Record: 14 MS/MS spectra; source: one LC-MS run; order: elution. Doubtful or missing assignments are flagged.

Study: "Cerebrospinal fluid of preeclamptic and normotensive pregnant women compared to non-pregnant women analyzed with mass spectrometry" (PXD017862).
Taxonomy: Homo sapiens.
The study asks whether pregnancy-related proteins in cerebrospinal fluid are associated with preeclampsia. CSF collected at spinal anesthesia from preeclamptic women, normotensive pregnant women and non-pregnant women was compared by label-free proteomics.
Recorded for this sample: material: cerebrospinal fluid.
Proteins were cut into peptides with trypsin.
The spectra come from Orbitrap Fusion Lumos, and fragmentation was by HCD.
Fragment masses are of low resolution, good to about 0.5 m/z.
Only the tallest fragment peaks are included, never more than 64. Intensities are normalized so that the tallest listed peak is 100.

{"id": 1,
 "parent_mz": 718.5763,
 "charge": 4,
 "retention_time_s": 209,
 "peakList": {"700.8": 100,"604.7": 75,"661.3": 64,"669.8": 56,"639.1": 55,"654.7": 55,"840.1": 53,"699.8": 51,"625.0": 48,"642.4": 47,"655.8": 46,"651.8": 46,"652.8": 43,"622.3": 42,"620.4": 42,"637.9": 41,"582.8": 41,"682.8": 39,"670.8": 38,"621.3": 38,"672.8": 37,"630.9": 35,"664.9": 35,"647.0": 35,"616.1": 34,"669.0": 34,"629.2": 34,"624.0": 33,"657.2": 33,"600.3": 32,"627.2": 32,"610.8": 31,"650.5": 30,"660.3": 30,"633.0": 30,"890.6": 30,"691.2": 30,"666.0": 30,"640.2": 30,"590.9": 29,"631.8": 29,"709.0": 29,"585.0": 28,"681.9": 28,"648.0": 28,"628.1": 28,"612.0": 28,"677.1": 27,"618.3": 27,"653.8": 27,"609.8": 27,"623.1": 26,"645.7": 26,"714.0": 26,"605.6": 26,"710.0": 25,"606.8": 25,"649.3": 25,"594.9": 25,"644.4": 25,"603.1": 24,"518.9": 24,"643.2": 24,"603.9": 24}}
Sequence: EKSSQESGEETGSQENHPQESKGQPR as its M+1 isotope
Reliability: 40%
Measured neutral mass: 2870.276 Da (M+1 peak)
Marked peaks: 840.1 = y15^2+ | 890.6 = y16^2+ | 669.0 = b13^2+ | 714.0 = parent-H2O^4+

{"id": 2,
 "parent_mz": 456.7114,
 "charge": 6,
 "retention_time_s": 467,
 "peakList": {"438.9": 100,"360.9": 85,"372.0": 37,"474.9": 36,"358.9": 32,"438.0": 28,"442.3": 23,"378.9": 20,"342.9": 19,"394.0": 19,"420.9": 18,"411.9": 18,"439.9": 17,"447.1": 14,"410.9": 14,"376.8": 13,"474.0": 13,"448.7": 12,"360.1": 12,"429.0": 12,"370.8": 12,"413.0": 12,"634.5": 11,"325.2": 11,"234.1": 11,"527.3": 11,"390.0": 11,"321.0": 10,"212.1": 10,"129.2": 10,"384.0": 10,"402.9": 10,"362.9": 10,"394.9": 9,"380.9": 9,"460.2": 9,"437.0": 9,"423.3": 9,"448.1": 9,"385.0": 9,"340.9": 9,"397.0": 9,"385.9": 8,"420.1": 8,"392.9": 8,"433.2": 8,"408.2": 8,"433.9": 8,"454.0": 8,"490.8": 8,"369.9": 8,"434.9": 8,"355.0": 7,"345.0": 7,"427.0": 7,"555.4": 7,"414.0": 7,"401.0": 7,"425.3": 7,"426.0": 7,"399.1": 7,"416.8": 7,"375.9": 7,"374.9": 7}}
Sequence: GKDSYETSQLDDQSAETHSHKQSR as its M+1 isotope
Reliability: 60%
Measured neutral mass: 2734.225 Da (M+1 peak)
Marked peaks: 372.0 = y6^2+ | 490.8 = y8^2+ | 340.9 = b6^2+

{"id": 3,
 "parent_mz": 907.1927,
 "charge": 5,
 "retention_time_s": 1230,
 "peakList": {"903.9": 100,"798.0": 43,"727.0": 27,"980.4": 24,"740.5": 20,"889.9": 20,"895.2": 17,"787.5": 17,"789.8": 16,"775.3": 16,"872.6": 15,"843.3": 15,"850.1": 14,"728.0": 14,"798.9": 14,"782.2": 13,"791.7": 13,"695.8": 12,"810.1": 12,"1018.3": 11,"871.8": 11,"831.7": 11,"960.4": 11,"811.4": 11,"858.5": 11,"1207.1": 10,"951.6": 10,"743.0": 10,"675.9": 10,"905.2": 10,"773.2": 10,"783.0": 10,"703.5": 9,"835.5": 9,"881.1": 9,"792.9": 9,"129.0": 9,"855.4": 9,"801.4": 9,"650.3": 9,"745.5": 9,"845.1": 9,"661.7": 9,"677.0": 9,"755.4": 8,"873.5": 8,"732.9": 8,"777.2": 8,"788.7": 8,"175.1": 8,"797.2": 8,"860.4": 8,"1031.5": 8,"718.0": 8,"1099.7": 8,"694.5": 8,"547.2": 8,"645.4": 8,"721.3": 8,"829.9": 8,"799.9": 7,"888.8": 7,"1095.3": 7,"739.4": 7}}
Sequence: HSQGLRDQGNQEQ[+0.9840]DPN[+0.9840]ISNGEEEEEKEPGEVGTHNDNQER
Reliability: 30%
Not ruled out: HSQGLRDQGNQ[+0.9840]EQDPN[+0.9840]ISNGEEEEEKEPGEVGTHNDNQER, probability 10%; HSQGLRDQ[+0.9840]GNQEQDPN[+0.9840]ISNGEEEEEKEPGEVGTHNDNQER, probability 10%; HSQ[+0.9840]GLRDQGNQEQDPN[+0.9840]ISNGEEEEEKEPGEVGTHNDNQER, probability 10%
Too few site-determining ions to place the modification firmly.
Measured neutral mass: 4530.927 Da
Marked peaks (first sequence): 175.1 = y1 | 775.3 = y6 | 855.4 = y15^2+ | 871.8 = y23^3+ | 980.4 = y26^3+ | 547.2 = b10^2+ | 675.9 = b12^2+ | 740.5 = b13^2+ | 798.0 = b14^2+ | 960.4 = b17^2+ | 727.0 = y13^2+ or b20^3+

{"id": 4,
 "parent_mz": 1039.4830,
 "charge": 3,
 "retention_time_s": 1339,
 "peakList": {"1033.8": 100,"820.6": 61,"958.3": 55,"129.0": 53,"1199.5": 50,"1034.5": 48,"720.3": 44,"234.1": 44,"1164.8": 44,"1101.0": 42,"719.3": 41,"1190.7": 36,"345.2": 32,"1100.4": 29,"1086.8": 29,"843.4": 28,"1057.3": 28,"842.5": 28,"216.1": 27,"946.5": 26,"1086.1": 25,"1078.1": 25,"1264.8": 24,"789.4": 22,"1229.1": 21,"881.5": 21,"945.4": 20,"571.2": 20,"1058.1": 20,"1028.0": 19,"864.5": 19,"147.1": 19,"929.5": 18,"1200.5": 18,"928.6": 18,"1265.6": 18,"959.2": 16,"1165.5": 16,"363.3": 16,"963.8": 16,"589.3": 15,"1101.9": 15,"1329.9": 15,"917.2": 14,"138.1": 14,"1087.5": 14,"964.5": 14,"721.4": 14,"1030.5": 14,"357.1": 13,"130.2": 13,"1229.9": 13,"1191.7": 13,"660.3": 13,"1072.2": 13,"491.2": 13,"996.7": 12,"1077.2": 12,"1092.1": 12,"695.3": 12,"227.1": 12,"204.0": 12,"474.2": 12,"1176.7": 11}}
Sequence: EDSKEAEKSGEATDGARPQ[+0.9840]ALPEPMQESK
Reliability: 85%
Measured neutral mass: 3115.427 Da
Marked peaks: 147.1 = y1 | 234.1 = y2 | 363.3 = y3 | 491.2 = y4 | 719.3 = y6 | 945.4 = y8 | 820.6 = y15^2+ | 928.6 = y17^2+ | 1057.3 = y20^2+ | 1100.4 = y21^2+ | 1164.8 = y22^2+ | 1229.1 = y23^2+ | 1264.8 = y24^2+ | 958.3 = y27^3+ | 996.7 = y28^3+ | 589.3 = b5 | 660.3 = b6 | 789.4 = b7 | 881.5 = b17^2+ | 1086.8 = b21^2+ | 1199.5 = b23^2+ | 129.0 = y1-H2O | 216.1 = y2-H2O | 345.2 = y3-H2O | 474.2 = y4-NH3 | 227.1 = b2-H2O | 571.2 = b5-H2O | 1190.7 = b11 or b23-H2O^2+ | 1033.8 = parent-H2O^3+

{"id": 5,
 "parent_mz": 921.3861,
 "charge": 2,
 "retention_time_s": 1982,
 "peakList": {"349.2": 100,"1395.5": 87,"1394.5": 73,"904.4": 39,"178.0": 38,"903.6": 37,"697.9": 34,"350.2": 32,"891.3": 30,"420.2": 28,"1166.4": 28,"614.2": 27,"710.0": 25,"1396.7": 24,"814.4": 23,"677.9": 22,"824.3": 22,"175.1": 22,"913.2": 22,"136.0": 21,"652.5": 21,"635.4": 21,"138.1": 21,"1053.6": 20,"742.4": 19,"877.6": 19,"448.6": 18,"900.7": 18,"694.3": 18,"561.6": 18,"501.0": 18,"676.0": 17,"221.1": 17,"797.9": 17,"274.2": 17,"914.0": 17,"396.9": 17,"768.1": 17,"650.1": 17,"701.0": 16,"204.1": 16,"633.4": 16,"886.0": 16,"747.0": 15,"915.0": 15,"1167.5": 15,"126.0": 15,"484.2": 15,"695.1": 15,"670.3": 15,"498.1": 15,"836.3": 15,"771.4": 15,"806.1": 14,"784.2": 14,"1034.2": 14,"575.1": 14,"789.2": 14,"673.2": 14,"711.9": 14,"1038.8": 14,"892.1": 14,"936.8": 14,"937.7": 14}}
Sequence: YGQVPMC[+57.0215]DAGEQ[+0.9840]C[+57.0215]AVR
Reliability: 55%
Measured neutral mass: 1840.758 Da
Marked peaks: 175.1 = y1 | 274.2 = y2 | 891.3 = y8 | 1166.4 = y10 | 1394.5 = y12 | 697.9 = y12^2+ | 221.1 = b2 | 349.2 = b3 | 836.3 = b7 | 420.2 = a4 | 350.2 = b3 M+1 | 892.1 = y8 M+1 | 1167.5 = y10 M+1

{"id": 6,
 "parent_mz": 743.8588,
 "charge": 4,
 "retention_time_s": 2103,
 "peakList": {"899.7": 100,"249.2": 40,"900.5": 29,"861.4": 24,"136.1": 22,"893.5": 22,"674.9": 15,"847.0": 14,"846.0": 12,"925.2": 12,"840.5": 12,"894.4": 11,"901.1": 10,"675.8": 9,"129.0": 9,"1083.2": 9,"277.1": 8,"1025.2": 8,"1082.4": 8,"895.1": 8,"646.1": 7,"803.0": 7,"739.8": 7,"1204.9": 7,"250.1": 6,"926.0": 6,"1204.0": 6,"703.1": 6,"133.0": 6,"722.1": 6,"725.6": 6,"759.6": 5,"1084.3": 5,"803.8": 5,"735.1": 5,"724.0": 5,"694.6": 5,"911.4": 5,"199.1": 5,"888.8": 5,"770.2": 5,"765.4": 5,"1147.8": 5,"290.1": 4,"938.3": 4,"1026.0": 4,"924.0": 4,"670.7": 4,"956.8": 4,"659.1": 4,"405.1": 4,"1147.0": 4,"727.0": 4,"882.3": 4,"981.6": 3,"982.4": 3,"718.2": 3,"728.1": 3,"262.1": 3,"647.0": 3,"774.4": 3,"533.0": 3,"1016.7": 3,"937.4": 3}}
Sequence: YIC[+57.0215]ENQ[+0.9840]DSISSKLKEC[+57.0215]C[+57.0215]EKPLLEK
Reliability: 65%
Not ruled out: YIC[+57.0215]EN[+0.9840]QDSISSKLKEC[+57.0215]C[+57.0215]EKPLLEK, probability 25%
Too few site-determining ions to place the modification firmly.
Measured neutral mass: 2971.406 Da
Marked peaks (first sequence): 925.2 = y15^2+ | 981.6 = y16^2+ | 1025.2 = y17^2+ | 1082.4 = y18^2+ | 1204.0 = y20^2+ | 277.1 = b2 | 129.0 = y1-H2O | 249.2 = a2 | 136.1 = Imm-Y

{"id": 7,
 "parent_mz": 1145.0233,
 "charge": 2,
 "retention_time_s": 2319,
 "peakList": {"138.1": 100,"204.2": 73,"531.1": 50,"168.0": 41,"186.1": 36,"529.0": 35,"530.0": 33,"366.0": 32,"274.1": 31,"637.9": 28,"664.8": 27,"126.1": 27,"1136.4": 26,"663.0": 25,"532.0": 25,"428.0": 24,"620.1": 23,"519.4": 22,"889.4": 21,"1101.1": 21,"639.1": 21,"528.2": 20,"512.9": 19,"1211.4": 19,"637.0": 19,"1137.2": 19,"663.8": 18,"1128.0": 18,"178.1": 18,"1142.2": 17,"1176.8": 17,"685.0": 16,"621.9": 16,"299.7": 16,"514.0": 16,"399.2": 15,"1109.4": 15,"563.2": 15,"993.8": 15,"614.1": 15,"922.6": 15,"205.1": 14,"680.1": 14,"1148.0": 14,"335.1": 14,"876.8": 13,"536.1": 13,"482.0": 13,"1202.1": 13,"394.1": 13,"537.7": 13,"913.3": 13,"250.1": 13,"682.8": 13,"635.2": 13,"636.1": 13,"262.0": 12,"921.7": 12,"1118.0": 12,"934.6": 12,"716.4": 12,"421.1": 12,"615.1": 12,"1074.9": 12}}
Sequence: not identified
Measured neutral mass: 2288.032 Da

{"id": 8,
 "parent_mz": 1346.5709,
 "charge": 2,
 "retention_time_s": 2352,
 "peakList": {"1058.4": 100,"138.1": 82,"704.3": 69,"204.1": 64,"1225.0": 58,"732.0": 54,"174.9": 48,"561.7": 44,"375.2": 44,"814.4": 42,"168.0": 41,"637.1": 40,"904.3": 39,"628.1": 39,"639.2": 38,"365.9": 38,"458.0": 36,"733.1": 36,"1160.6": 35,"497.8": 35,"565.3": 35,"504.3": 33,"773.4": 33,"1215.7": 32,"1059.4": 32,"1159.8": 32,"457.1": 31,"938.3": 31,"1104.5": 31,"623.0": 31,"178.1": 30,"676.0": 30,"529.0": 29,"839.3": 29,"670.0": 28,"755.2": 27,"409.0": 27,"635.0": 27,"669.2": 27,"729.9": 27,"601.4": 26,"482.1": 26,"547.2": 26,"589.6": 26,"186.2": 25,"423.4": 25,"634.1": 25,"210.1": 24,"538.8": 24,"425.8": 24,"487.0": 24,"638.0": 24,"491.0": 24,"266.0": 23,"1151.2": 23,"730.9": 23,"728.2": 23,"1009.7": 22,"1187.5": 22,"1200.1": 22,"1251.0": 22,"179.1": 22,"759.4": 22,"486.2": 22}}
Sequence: GGEERVGEEDEEAAEAEAEAEEAER as its M+1 isotope
Reliability: 90%
Measured neutral mass: 2691.127 Da (M+1 peak)
Marked peaks: 375.2 = y3 | 504.3 = y4 | 704.3 = y6 | 904.3 = y8 | 1104.5 = y10 | 814.4 = b8 | 1058.4 = b10 | 1187.5 = b11 | 729.9 = b14^2+ | 486.2 = y4-H2O | 1059.4 = b10 M+1

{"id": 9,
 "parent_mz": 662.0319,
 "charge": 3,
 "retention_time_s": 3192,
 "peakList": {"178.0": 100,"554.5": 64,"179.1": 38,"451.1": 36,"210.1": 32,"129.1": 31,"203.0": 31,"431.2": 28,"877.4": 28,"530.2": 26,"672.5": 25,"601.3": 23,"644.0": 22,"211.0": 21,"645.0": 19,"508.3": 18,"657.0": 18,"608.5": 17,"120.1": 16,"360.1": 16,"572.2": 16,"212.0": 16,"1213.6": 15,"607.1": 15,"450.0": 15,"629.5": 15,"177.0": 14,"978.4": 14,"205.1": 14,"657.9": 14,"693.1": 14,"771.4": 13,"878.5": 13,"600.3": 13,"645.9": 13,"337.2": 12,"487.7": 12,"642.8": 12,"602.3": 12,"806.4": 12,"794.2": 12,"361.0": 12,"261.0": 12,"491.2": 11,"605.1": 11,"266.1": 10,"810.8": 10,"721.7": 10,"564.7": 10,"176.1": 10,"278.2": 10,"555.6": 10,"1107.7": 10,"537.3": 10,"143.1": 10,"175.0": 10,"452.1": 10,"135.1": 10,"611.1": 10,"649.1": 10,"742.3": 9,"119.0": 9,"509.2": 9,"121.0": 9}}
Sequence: LAACGPPPVAPPAAVAAVAGGAR
Reliability: 90%
Measured neutral mass: 1983.074 Da
Marked peaks: 175.0 = y1 | 360.1 = y4 | 431.2 = y5 | 530.2 = y6 | 601.3 = y7 | 672.5 = y8 | 771.4 = y9 | 1107.7 = y13 | 554.5 = y13^2+ | 806.4 = b9 | 877.4 = b10 | 487.7 = b11^2+ | 1213.6 = b14 | 657.0 = b15^2+ | 602.3 = y7 M+1 | 878.5 = b10 M+1

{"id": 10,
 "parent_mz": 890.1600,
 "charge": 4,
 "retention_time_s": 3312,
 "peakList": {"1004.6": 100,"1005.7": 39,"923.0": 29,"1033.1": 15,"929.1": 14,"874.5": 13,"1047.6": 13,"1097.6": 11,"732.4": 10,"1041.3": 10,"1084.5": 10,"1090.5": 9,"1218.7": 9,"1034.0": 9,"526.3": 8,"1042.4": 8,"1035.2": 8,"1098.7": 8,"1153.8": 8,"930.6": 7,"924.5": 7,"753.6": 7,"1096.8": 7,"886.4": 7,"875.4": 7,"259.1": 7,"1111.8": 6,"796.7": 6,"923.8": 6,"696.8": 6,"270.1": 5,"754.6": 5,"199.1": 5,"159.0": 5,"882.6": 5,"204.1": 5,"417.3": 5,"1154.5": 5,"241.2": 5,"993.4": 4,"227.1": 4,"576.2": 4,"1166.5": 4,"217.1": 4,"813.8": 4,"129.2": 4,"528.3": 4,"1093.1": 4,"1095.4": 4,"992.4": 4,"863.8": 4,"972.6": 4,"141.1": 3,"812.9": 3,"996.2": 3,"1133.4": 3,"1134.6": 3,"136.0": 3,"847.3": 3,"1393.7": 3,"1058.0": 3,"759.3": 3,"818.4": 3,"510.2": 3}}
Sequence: ASEEEPEYGEEIKGYPGVQAPEDLEWERYR as its M+2 isotope
Reliability: 98%
Measured neutral mass: 3556.611 Da (M+2 peak)
Marked peaks: 526.3 = y7^2+ | 1166.5 = y8 | 696.8 = y10^2+ | 732.4 = y11^2+ | 923.0 = y15^2+ | 1004.6 = y16^2+ | 1033.1 = y17^2+ | 1153.8 = y19^2+ | 929.1 = y23^3+ | 1090.5 = y27^3+ | 417.3 = b4 | 992.4 = b9 | 1041.3 = y26-H2O^3+ | 141.1 = b2-H2O | 270.1 = b3-H2O | 874.5 = y14^2+ or y22^3+ | 1084.5 = y27-H2O^3+ or y27-NH3^3+ | 136.0 = Imm-Y

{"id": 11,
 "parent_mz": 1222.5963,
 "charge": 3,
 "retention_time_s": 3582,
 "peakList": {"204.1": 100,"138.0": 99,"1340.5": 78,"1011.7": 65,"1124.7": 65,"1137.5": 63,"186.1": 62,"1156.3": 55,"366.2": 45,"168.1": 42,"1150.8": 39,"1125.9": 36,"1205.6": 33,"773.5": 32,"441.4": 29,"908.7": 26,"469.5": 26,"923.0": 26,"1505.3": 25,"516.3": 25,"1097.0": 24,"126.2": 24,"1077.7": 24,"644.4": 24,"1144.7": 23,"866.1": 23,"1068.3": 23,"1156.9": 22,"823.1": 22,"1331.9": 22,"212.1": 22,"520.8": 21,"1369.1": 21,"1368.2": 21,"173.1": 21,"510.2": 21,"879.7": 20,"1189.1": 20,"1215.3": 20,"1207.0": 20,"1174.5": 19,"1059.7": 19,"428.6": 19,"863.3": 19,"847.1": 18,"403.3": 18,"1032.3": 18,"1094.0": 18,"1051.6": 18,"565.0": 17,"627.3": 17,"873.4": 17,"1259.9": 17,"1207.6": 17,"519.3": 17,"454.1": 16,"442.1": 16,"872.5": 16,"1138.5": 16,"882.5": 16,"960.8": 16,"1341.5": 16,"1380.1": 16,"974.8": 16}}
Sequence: SLGPNSCSANGPGLYLIHGPNLYCYSDVEKLNAAK
Reliability: 90%
Measured neutral mass: 3664.767 Da
Marked peaks: 403.3 = y4 | 516.3 = y5 | 644.4 = y6 | 773.5 = y7 | 872.5 = y8 | 866.1 = y15^2+ | 1011.7 = y18^2+ | 1124.7 = y20^2+ | 1368.2 = y25^2+ | 1156.3 = y33^3+ | 823.1 = b17^2+ | 1215.3 = b24^2+ | 627.3 = y6-NH3 | 882.5 = b18-H2O^2+ | 173.1 = a2 | 1340.5 = y12 or b26^2+

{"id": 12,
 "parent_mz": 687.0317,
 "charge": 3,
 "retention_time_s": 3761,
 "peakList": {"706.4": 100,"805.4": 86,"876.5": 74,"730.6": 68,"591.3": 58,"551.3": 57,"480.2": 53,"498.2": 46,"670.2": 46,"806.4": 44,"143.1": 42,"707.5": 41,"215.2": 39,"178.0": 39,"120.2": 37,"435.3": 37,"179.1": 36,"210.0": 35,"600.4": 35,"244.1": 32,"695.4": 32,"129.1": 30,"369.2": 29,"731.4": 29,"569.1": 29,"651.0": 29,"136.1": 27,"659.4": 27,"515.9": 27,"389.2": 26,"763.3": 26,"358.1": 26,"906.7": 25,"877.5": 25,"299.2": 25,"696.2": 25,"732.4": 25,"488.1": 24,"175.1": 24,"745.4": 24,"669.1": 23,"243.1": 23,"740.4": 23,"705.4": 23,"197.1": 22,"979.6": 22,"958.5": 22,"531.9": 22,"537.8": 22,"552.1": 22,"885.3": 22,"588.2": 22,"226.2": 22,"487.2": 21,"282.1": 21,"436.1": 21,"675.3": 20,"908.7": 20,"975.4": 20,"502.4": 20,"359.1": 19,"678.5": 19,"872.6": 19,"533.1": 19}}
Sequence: ELENLAAMDLELQKIAEK as its M+1 isotope
Reliability: 35%
Measured neutral mass: 2058.073 Da (M+1 peak)
Marked peaks: 588.2 = y5 | 958.5 = y8 | 358.1 = y9^3+ | 659.4 = y11^2+ | 730.6 = y13^2+ | 908.7 = y16^2+ | 243.1 = b2 | 670.2 = b6 | 551.3 = b10^2+ | 129.1 = y1-H2O | 215.2 = a2

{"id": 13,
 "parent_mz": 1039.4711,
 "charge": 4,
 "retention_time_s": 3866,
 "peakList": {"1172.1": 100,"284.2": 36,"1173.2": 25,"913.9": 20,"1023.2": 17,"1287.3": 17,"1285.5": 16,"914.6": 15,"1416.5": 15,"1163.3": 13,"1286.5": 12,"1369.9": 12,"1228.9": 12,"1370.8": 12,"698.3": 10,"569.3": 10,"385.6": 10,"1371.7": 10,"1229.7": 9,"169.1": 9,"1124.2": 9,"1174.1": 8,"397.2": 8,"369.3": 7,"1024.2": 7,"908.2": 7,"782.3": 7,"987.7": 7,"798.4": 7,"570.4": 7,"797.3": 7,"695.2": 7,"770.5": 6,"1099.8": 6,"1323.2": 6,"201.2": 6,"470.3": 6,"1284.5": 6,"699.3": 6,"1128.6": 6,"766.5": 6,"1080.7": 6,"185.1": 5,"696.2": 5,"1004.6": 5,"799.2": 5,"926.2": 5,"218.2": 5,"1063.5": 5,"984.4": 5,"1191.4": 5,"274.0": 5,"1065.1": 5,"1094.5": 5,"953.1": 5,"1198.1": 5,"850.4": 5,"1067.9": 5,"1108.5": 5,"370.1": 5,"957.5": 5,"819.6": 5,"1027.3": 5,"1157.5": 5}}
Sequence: SHC[+57.0215]IAEVEN[+0.9840]DEMPADLPSLAADFVESKDVC[+57.0215]KN[+0.9840]YAEAK
Reliability: 75%
Measured neutral mass: 4153.855 Da
Marked peaks: 218.2 = y2 | 984.4 = y8 | 1172.1 = y21^2+ | 1228.9 = y22^2+ | 913.9 = y25^3+ | 569.3 = b5 | 698.3 = b6 | 797.3 = b7 | 1285.5 = b11 | 1416.5 = b12 | 850.4 = b15^2+ | 201.2 = y2-NH3 | 1163.3 = y21-H2O^2+ | 470.3 = a4 | 699.3 = b6 M+1

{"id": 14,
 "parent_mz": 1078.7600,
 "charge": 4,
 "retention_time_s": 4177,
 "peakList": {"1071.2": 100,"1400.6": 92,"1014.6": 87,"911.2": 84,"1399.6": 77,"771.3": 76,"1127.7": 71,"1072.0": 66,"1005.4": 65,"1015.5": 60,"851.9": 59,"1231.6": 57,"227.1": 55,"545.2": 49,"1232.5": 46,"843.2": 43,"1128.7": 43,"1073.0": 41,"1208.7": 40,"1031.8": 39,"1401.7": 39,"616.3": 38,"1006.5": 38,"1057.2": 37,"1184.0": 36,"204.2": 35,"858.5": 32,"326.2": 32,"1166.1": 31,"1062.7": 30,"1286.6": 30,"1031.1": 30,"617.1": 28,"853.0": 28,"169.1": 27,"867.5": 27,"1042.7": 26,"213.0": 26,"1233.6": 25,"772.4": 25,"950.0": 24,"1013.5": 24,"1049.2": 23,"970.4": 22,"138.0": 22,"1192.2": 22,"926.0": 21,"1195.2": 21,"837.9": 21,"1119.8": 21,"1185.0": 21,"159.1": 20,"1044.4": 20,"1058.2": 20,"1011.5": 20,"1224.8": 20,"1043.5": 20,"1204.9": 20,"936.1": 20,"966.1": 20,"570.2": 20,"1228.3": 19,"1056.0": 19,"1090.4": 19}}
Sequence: YRLHDN[+0.9840]QNGWSGDSAPVELILSDETLPAPEFSPEPESGR as its M+1 isotope
Reliability: 70%
Not ruled out: YRLHDNQ[+0.9840]NGWSGDSAPVELILSDETLPAPEFSPEPESGR as its M+1 isotope, probability 20%
Measured neutral mass: 4311.011 Da (M+1 peak)
Marked peaks (first sequence): 545.2 = y5 | 771.3 = y7 | 858.5 = y8 | 1005.4 = y9 | 1231.6 = y11 | 616.3 = y11^2+ | 1399.6 = y13 | 570.2 = b4 | 851.9 = b15^2+ | 950.0 = b17^2+ | 1014.6 = b18^2+ | 1071.2 = b19^2+ | 1127.7 = b20^2+ | 1184.0 = b21^2+ | 1400.6 = b25^2+ | 159.1 = Imm-W | 1006.5 = y9 M+1 | 1232.5 = y11 M+1